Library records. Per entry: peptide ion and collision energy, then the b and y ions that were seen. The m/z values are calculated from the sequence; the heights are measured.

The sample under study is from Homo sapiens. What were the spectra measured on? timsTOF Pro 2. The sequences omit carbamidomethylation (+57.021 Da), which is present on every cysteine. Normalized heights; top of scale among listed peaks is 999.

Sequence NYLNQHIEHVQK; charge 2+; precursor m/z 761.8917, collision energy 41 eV
278.114;893 <b2>
391.198;399 <b3>
633.299;749 <b5>
640.341;999 <y5>
753.425;542 <y6>
770.358;500 <b6>
883.442;813 <b7>
890.484;292 <y7>
1012.485;563 <b8>
1132.586;670 <y9>
1149.544;276 <b9>
1245.670;393 <y10>

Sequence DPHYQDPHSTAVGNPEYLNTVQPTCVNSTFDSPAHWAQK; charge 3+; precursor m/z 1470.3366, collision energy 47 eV
346.208;879 <y3>
641.268;683 <b5>
669.347;999 <y5>
756.295;649 <b6>
1232.562;709 <b22^2>

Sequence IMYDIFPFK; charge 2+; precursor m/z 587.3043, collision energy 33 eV
245.132;198 <b2>
294.181;447 <y2>
391.234;590 <y3>
523.222;325 <b4>
538.302;287 <y4>
651.386;409 <y5>
766.413;434 <y6>
929.477;999 <y7>
1060.517;245 <y8>

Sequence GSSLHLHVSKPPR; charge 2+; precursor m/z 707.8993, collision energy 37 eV
369.224;527 <y3>
482.236;271 <b5>
497.319;303 <y4>
584.352;593 <y5>
683.420;495 <y6>
732.379;803 <b7>
820.479;878 <y7>
831.447;999 <b8>
933.563;579 <y8>
1046.574;486 <b10>
1070.622;299 <y9>

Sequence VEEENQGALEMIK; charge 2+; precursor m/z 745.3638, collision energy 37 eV
358.161;866 <b3>
633.364;524 <y5>
761.423;573 <y7>
889.481;999 <y8>
1003.524;594 <y9>
1132.567;272 <y10>

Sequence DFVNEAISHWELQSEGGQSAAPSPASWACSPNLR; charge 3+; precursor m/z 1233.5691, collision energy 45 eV
499.299;469 <y4>
605.257;311 <b5>
629.803;408 <y11^2>
721.846;520 <y13^2>
746.361;214 <y6>
789.378;387 <b7>
817.398;255 <y7>
921.918;520 <b16^2>
957.450;999 <y19^2>
1003.478;352 <y8>
1014.458;469 <b18^2>
1057.974;245 <b19^2>
1090.510;46 <y9>
1129.011;953 <b21^2>
1129.516;597 <y22^2>
1305.099;708 <b25^2>
1328.591;275 <b11>
1442.684;382 <y13>

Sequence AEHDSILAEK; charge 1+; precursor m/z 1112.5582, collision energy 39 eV
338.146;999 <b3>
453.173;717 <b4>
540.205;839 <b5>
653.289;465 <b6>
660.393;801 <y6>
766.373;435 <b7>
837.410;450 <b8>
966.453;267 <b9>

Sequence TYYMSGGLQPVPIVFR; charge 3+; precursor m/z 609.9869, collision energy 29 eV
414.261;978 <y7^2>
421.256;529 <y3>
428.182;843 <b3>
534.340;384 <y4>
631.393;999 <y5>
646.254;157 <b5>
760.297;529 <b7>
827.514;718 <y7>
873.381;351 <b8>
1001.440;367 <b9>
1068.656;454 <y9>

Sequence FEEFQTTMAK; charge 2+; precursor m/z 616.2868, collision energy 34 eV
277.118;606 <b2>
349.190;999 <y3>
406.161;485 <b3>
450.238;670 <y4>
551.286;757 <y5>
553.229;370 <b4>
679.344;981 <y6>
681.288;883 <b5>
826.413;641 <y7>
955.455;502 <y8>
1084.498;64 <y9>

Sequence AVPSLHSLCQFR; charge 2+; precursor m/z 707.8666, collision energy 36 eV
450.246;700 <y3>
605.341;328 <b6>
610.277;313 <y4>
723.361;916 <y5>
810.393;999 <y6>
947.452;685 <y7>
1060.536;264 <y8>
1147.568;235 <y9>
1244.620;529 <y10>

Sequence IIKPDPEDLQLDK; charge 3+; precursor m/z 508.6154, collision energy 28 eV
375.224;566 <y3>
479.248;819 <y8^2>
503.282;505 <y4>
585.288;842 <y10^2>
616.366;770 <y5>
649.335;644 <y11^2>
731.393;445 <y6>
860.436;999 <y7>
908.472;415 <b8>
957.489;632 <y8>
1072.516;259 <y9>
1169.568;554 <y10>

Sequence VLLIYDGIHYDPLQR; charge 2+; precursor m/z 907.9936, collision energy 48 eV
213.160;365 <b2>
326.244;231 <b3>
439.328;279 <b4>
513.314;999 <y4>
602.391;239 <b5>
628.341;350 <y5>
774.440;358 <b7>
791.405;260 <y6>
928.464;281 <y7>
1024.583;208 <b9>
1041.548;213 <y8>
1098.569;129 <y9>
1213.596;234 <y10>
1302.673;231 <b11>
1376.659;218 <y11>
1489.743;223 <y12>